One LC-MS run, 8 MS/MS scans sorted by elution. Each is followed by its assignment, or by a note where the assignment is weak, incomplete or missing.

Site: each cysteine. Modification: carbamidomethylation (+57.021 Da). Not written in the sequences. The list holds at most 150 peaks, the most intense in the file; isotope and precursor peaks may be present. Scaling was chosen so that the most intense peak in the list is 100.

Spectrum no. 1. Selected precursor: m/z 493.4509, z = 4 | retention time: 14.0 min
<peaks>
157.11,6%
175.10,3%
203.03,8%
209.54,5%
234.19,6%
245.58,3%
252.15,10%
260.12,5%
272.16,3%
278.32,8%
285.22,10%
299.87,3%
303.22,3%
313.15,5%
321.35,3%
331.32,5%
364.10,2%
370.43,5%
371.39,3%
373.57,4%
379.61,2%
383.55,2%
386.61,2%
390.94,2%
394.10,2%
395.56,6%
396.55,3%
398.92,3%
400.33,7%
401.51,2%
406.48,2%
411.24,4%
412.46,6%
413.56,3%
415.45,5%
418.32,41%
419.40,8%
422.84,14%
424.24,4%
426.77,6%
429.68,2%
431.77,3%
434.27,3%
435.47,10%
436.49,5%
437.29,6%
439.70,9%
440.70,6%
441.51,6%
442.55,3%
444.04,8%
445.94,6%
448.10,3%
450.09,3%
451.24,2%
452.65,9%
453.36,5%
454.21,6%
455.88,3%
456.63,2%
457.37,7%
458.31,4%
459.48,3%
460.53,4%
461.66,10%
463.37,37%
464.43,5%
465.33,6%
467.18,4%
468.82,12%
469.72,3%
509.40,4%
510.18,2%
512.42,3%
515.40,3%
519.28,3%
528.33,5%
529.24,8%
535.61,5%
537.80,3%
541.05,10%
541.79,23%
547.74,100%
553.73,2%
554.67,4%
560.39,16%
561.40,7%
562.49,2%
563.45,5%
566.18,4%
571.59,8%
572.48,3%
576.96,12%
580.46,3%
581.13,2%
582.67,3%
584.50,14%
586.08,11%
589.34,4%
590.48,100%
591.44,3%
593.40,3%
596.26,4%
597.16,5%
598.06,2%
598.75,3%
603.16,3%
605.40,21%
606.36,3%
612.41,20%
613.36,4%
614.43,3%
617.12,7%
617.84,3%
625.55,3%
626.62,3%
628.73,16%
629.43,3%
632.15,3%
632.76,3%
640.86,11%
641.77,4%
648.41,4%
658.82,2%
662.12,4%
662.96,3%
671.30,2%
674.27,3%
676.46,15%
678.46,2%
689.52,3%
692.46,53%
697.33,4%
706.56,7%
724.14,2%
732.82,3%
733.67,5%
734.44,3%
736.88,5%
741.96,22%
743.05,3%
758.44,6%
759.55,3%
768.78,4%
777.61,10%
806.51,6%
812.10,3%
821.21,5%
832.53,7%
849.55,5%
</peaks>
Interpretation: SDGAPASDSKPGSSEAAPSSK + a calcium ion in place of two protons (+37.947 Da) (site open)
Probability correct: 90%
From protein: Brain acid soluble protein 1 (BASP1, P80723); Location: 164-184
Ions assigned:
234.19: y2
418.32: y4
560.39: y6
547.74: y17 3+
590.48: y19 3+
628.73: y20 3+
203.03: b2
260.12: b3
741.96: b16 2+
777.61: b17 2+
468.82: b10-H2O 2+
419.40: y4 isotope
561.40: y6 isotope

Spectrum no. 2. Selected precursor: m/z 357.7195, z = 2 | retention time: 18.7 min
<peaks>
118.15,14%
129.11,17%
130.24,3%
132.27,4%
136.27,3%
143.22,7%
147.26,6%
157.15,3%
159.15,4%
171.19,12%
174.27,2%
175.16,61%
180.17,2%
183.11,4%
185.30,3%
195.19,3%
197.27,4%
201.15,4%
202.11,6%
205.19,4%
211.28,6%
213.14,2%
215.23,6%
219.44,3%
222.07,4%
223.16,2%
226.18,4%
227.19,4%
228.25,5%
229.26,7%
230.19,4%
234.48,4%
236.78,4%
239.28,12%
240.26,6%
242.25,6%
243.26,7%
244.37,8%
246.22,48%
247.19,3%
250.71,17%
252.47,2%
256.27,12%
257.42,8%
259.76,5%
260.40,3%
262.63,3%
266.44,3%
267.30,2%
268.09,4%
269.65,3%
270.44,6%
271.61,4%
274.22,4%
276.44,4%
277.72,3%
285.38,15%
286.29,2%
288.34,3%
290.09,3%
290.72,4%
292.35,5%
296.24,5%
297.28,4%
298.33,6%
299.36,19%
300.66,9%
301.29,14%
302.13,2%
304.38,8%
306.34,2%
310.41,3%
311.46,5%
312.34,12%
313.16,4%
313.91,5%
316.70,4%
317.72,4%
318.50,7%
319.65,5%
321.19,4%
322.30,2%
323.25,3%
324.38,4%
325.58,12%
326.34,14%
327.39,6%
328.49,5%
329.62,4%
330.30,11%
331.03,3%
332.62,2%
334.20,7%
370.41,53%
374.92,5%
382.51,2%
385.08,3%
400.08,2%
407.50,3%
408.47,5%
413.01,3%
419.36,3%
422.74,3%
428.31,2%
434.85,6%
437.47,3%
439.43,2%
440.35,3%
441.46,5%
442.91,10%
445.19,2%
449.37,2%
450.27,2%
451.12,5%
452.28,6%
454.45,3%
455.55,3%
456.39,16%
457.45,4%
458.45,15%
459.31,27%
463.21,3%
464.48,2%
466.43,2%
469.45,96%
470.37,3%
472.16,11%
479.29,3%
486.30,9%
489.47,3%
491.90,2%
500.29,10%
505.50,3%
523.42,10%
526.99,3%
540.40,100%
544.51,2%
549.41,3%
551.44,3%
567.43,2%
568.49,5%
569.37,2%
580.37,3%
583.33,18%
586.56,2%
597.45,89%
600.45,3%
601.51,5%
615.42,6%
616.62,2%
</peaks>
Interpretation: KQIVAGV
Probability correct: 95%
Monoisotopic mass: 713.4436 Da; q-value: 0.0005; From protein: Cystatin-C (CST3, P01034); Location: 80-86; Stretches of unproven order: K1-Q2
Ions assigned:
118.15: y1
175.16: y2
246.22: y3
458.45: y5
370.41: b3
469.45: b4
540.40: b5
597.45: b6
299.36: b6 2+
239.28: b2-H2O
523.42: b5-NH3
470.37: b4 isotope

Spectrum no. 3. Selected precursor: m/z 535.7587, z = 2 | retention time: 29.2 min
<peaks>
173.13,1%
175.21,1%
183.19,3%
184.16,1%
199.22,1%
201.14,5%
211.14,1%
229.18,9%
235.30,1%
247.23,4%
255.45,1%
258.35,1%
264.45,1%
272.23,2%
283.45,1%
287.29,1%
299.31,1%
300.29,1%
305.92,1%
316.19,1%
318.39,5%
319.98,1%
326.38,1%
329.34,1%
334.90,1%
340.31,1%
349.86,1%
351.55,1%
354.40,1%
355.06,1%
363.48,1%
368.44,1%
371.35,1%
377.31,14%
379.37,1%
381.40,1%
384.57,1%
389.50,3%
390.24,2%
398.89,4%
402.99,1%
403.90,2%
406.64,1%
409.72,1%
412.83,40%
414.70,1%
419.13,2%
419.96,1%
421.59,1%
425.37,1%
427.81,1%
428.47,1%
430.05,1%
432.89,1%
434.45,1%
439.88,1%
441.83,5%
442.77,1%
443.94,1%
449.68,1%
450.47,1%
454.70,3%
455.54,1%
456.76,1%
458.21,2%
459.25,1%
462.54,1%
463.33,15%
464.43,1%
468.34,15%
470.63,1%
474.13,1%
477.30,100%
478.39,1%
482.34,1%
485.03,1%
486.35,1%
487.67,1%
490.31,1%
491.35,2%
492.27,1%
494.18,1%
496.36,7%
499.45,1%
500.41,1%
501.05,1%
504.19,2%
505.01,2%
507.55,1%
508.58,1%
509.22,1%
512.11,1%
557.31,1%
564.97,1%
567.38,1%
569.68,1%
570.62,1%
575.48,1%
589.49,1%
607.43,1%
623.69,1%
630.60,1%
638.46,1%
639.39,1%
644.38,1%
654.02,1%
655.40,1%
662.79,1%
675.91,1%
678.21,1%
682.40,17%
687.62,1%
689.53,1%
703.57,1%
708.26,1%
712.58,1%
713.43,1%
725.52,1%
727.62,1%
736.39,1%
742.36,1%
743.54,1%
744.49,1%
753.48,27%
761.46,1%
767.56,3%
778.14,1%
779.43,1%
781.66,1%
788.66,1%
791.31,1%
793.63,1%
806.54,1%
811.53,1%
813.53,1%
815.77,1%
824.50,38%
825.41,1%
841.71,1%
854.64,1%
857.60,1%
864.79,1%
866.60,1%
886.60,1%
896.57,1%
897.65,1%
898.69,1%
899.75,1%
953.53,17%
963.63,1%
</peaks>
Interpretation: RGPGGAWAAEV
Probability correct: 99%
Monoisotopic mass: 1069.5305 Da; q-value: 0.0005; Stretches of unproven order: R1-A6
Ions assigned:
247.23: y2
318.39: y3
496.36: b6
682.40: b7
753.48: b8
377.31: b8 2+
824.50: b9
412.83: b9 2+
953.53: b10
477.30: b10 2+
229.18: y2-H2O
468.34: a6 or b10-H2O 2+
825.41: b9 isotope

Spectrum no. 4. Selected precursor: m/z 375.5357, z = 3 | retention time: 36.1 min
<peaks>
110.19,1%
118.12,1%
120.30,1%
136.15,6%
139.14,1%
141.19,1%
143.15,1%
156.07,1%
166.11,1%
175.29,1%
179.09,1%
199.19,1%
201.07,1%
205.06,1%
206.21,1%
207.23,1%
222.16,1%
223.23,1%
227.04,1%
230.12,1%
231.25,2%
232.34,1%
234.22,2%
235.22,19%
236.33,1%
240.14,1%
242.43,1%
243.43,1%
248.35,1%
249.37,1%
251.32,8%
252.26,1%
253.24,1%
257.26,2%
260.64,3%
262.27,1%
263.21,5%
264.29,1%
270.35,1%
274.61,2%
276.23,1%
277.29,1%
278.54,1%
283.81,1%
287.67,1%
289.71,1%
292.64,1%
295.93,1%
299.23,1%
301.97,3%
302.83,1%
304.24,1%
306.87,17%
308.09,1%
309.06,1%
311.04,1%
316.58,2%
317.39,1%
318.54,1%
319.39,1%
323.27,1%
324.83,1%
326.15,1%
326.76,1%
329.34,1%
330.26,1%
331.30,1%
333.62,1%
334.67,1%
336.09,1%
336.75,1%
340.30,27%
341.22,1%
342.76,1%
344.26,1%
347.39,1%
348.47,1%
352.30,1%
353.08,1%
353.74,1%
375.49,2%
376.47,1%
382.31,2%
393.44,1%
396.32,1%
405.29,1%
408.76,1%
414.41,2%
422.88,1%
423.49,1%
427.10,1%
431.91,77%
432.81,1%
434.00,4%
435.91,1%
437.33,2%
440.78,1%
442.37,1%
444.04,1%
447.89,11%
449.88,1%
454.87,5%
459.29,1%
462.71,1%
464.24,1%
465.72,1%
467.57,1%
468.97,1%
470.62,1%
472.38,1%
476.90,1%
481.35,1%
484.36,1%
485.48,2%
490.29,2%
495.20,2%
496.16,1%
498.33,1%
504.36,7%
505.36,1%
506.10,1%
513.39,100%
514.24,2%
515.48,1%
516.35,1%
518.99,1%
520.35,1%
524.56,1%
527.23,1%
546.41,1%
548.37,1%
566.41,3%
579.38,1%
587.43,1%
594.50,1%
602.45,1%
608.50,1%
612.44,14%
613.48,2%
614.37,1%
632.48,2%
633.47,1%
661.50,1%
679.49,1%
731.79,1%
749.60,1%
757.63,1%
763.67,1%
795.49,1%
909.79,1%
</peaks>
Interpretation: VYIHPFHLV
Probability correct: 99%
Monoisotopic mass: 1123.6179 Da; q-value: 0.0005; From protein: Angiotensinogen (AGT, P01019); Location: 27-35; Stretches of unproven order: V1-Y2, I3-H4, P5-H7, L8-V9
Ions assigned:
612.44: y5
306.87: y5 2+
431.91: y7 2+
263.21: b2
447.89: b7 2+
235.22: a2
513.39: b4 or y8 2+
136.15: imm(Y)
613.48: y5 isotope

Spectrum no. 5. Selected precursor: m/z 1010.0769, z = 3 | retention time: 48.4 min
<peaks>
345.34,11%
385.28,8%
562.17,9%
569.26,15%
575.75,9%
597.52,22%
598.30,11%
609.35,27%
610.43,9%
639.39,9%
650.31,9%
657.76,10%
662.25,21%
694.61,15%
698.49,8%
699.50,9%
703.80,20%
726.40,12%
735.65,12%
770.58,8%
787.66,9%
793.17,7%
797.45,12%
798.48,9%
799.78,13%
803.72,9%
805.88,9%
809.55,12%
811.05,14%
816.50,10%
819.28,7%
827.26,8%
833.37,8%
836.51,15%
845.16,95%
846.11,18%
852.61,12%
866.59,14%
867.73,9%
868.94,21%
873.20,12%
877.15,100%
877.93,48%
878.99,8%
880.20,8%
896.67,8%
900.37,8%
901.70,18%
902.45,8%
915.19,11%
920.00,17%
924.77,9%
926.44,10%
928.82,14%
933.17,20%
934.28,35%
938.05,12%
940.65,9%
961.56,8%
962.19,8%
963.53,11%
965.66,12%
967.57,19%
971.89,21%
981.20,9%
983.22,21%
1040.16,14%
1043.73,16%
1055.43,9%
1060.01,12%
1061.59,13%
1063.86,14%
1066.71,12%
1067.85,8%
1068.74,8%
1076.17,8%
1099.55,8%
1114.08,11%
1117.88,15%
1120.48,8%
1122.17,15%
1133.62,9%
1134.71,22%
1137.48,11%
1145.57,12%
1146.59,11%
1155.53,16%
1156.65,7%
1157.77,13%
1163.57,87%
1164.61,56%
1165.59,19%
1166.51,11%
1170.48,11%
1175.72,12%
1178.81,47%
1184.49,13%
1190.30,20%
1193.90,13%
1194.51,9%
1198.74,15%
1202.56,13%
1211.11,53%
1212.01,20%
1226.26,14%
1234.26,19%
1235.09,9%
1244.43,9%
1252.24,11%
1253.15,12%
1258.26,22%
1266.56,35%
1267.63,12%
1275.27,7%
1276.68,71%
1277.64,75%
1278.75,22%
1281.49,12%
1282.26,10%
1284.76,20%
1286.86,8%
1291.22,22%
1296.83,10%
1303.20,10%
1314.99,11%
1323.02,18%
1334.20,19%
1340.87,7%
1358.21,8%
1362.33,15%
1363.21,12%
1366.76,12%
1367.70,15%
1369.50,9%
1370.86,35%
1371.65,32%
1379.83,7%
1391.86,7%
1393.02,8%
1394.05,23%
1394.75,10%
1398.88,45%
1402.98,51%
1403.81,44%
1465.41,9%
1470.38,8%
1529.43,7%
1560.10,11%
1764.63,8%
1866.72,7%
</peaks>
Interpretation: SHCIAEVENDEM[+15.9949]PADLPSLAADFVESK and a calcium ion in place of two protons (+37.947 Da), position not fixed by the fragments
Probability correct: 90%
From protein: Albumin (ALB, P02768); Location: 311-337
Ions assigned:
609.35: y5
866.59: y8
1066.71: y10
1163.57: y11
1276.68: y12
873.20: y16 2+
1402.98: y25 2+
385.28: b3
569.26: b5
797.45: b7
926.44: b8
1155.53: b10
877.15: b15 2+
961.56: y9-H2O
1145.57: y11-H2O
1137.48: b10-H2O
1275.27: b23-H2O 2+
610.43: y5 isotope
867.73: y8 isotope
1067.85: y10 isotope
1156.65: b10 isotope
1164.61: y11 isotope

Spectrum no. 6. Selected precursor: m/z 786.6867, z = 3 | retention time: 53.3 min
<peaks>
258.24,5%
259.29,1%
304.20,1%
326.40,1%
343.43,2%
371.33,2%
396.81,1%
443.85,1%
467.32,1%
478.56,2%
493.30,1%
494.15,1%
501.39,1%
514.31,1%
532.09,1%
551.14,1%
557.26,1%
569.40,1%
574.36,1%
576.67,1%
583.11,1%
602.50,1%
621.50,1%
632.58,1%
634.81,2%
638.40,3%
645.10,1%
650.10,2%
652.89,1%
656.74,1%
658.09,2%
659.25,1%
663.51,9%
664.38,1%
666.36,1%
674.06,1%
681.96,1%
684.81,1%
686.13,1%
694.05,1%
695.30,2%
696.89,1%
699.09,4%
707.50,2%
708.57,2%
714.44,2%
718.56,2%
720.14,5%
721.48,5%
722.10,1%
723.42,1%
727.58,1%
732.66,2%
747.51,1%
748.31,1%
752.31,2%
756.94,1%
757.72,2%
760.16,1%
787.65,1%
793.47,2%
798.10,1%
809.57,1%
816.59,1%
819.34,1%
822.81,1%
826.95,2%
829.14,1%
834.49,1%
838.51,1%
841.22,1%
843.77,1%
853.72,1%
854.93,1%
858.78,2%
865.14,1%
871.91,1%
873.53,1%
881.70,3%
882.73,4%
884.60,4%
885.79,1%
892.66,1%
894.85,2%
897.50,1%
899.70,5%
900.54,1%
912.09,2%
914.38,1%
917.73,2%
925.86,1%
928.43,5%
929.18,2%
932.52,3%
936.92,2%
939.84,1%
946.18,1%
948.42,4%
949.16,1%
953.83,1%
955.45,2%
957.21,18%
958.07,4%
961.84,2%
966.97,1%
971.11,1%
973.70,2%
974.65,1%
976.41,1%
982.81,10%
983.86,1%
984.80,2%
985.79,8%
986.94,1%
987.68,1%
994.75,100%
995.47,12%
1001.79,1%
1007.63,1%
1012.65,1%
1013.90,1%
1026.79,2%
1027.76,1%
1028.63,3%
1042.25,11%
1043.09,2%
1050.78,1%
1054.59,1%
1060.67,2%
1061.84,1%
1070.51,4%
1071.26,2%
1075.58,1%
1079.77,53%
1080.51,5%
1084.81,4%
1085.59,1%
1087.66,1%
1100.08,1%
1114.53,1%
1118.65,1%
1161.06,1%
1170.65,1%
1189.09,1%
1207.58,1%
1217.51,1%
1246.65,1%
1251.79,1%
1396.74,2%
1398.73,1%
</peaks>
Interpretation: SLGLPENHIVFPVPIDQCIDG, carrying a calcium ion in place of two protons (+37.947 Da) at an undetermined site
Probability correct: 90%
From protein: Neutrophil gelatinase-associated lipocalin (LCN2, P80188); Location: 178-198
Ions assigned:
955.45: y8
881.70: y15 2+
994.75: y17 2+
1079.77: y19 2+
258.24: b3
1084.81: b19 2+
936.92: y16-H2O 2+
1042.25: y18-H2O 2+
1070.51: y19-H2O 2+
985.79: y17-H2O 2+ or y17-NH3 2+

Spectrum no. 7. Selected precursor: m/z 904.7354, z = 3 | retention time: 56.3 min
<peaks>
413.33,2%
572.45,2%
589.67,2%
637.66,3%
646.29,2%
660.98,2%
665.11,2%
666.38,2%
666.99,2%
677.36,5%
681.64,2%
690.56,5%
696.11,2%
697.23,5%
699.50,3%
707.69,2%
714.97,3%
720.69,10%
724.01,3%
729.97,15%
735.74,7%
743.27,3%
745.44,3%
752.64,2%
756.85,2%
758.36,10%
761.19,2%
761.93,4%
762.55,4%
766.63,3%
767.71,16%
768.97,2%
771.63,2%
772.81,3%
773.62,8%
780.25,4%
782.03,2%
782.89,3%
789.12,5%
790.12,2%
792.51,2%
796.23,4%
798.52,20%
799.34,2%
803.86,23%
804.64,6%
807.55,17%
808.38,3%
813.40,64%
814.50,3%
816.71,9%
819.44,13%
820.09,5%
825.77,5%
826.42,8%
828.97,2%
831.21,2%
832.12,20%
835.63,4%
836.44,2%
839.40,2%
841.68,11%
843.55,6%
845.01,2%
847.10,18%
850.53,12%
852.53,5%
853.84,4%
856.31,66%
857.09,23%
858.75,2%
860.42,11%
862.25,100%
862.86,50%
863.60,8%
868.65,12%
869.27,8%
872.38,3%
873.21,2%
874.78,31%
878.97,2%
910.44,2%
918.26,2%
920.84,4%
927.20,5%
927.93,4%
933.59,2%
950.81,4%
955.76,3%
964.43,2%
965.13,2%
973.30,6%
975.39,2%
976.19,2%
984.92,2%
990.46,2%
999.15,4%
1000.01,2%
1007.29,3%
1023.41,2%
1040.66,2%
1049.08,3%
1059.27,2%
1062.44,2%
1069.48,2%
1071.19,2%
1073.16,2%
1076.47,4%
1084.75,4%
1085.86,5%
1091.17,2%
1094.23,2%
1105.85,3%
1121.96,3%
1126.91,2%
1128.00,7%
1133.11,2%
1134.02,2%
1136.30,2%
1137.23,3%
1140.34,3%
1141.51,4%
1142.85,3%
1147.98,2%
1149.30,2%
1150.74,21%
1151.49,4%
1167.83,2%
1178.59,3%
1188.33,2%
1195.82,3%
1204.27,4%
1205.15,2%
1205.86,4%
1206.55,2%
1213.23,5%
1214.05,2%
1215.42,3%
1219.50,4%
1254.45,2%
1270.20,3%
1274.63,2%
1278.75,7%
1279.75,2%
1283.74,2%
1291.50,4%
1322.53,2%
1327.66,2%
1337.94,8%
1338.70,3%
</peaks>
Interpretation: no confident match

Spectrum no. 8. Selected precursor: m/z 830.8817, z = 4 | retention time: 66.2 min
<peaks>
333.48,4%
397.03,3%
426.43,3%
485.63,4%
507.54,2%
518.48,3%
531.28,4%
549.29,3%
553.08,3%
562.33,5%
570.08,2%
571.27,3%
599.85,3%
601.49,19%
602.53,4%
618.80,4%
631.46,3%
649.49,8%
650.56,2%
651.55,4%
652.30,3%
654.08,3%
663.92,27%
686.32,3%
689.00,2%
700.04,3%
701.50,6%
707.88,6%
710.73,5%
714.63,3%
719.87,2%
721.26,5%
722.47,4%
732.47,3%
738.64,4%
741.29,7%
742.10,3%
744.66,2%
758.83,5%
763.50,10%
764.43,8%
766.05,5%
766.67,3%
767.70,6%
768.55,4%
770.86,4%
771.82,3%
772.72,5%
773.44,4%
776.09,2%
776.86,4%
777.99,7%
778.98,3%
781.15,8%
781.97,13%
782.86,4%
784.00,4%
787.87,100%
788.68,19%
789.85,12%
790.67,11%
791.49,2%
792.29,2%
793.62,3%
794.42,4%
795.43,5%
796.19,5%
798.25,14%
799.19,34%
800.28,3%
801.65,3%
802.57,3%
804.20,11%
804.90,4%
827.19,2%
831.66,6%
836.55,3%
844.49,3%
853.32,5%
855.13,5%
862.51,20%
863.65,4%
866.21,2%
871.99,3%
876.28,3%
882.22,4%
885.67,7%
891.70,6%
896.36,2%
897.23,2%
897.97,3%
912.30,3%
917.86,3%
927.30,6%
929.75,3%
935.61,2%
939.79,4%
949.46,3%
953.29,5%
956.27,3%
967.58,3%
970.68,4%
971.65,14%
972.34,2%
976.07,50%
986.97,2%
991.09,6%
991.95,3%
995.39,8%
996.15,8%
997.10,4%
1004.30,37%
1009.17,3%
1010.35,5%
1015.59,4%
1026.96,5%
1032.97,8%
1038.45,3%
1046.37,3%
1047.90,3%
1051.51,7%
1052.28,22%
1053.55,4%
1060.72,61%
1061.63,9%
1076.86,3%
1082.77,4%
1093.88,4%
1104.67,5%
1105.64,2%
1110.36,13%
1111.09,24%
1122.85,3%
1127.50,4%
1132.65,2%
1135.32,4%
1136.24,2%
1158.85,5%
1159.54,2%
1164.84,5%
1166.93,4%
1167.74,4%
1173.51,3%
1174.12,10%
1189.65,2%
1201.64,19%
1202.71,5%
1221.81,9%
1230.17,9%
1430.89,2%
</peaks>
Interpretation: QDSLSSQNQLGVLPLSWDIPELVNMGQWK + a calcium ion in place of two protons (+37.947 Da) (site open)
Probability correct: 40%
Alternative assignments: another sequence or form, 60%
Ions assigned:
763.50: y6
862.51: y7
1104.67: y9
1201.64: y10
976.07: y16 2+
531.28: b5
1004.30: b18 2+
1060.72: b19 2+
1230.17: b22 2+
781.97: b15-H2O 2+
601.49: y10 2+ or b6-NH3
863.65: y7 isotope
1105.64: y9 isotope
1202.71: y10 isotope

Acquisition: The biological material was derived from Homo sapiens. Recorded for this sample: material: cerebrospinal fluid; clinical group: pneumococcal meningitis; time: hospital admission, before antibiotics. Cleavage enzyme: trypsin. Fragmentation: CID; instrument: LTQ Orbitrap. Expect fragment mass errors of up to 0.5 m/z.